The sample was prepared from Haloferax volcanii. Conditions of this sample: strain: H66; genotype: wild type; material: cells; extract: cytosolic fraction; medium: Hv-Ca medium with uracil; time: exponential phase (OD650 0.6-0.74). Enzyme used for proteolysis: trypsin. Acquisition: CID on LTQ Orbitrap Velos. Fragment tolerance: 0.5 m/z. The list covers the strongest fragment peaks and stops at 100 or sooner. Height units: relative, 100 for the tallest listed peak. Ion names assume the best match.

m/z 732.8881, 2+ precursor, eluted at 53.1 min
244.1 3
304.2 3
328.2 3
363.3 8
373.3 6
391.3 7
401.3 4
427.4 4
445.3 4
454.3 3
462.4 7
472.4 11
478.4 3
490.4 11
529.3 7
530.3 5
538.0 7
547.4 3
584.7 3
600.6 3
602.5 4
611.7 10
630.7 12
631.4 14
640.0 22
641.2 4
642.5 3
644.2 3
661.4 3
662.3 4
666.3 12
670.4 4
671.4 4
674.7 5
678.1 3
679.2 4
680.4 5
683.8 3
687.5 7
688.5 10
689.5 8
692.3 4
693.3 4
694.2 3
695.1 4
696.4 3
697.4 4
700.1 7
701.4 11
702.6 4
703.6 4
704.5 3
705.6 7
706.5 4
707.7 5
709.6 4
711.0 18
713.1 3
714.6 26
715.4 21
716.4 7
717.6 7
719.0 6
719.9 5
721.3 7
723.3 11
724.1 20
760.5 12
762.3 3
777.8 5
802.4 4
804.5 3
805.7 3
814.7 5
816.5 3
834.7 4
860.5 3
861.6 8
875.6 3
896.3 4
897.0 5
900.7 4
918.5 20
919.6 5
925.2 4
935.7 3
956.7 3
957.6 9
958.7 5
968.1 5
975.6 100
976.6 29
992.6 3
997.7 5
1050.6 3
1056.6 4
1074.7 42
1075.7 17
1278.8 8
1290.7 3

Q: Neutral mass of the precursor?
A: Taking the proton mass 1.00728 off the m/z and then multiplying by 2 gives 1463.762 Da.

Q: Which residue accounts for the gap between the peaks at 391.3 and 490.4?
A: The step is 99.1; valine (V) has residue mass 99.1 and matches it.

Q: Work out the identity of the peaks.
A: {"401.3": "y3", "631.4": "y5", "760.5": "y6", "861.6": "y7", "918.5": "y8", "975.6": "y9", "1074.7": "y10", "611.7": "y11^2+", "1278.8": "y12", "640.0": "y12^2+", "391.3": "b4", "490.4": "b5", "547.4": "b6", "705.6": "b8", "935.7": "b10", "1290.7": "b13", "957.6": "y9-H2O", "1056.6": "y10-H2O", "373.3": "b4-H2O", "472.4": "b5-H2O", "687.5": "b8-H2O", "816.5": "b9-H2O", "363.3": "a4", "462.4": "a5", "724.1": "precursor-H2O^2+", "706.5": "b8 M+1", "919.6": "y8 M+1", "958.7": "y9-H2O M+1", "976.6": "y9 M+1", "1075.7": "y10 M+1"}

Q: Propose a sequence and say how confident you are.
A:
#1 SVGFVGGTETELIR (prob. 99%)

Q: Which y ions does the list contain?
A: y3, y5, y6, y7, y8, y9, y10, y11 and y12.

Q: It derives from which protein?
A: BMP family protein (JK351_01470, A0A8T5CVQ1), residues 198 to 211.